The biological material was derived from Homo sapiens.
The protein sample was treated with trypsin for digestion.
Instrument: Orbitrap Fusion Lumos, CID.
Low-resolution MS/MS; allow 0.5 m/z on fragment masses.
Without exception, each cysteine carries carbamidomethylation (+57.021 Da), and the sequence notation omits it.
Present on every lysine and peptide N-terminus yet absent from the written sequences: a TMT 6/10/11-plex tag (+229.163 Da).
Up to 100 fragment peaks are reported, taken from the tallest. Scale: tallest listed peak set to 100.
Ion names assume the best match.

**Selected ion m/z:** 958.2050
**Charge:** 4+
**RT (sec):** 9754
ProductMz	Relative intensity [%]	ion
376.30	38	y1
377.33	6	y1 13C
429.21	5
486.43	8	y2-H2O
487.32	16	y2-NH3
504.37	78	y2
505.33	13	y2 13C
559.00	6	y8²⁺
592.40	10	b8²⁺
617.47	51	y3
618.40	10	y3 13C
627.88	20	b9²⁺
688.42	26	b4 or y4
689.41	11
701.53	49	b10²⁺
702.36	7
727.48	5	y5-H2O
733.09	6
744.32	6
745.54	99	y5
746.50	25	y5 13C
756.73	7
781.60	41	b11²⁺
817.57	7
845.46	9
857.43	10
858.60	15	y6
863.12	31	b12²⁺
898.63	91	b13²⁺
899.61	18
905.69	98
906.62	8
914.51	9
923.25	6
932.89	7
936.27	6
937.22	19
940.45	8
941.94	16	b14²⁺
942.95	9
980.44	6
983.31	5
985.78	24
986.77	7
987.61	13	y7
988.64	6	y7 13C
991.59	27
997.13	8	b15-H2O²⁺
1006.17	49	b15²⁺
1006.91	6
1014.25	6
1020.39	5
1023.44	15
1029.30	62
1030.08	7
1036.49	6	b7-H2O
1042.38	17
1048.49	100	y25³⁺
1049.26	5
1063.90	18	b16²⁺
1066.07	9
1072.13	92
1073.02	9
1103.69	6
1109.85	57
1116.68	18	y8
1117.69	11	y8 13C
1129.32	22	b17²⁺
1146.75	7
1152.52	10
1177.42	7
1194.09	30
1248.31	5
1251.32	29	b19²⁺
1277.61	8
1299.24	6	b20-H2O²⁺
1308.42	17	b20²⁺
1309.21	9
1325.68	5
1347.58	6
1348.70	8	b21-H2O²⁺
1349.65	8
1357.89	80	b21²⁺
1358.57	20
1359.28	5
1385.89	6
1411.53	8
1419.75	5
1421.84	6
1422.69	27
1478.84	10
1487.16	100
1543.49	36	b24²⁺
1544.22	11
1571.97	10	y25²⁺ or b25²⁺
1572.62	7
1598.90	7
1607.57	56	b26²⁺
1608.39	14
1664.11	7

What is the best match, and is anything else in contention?
DETIQHTEAFCYASQDMEDNVEEIGALQK (confidence 99%)

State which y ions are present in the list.
y1, y2, y3, y5, y6, y7, y8 and y25.

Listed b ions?
b8, b9, b10, b11, b12, b13, b14, b15, b16, b17, b19, b20, b21, b24 and b26.

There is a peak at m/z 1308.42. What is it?
Assignment for m/z 1308.42: b20²⁺, i.e. the first 20 residues (DETIQHTEAFCYASQDMEDN), charge 2+.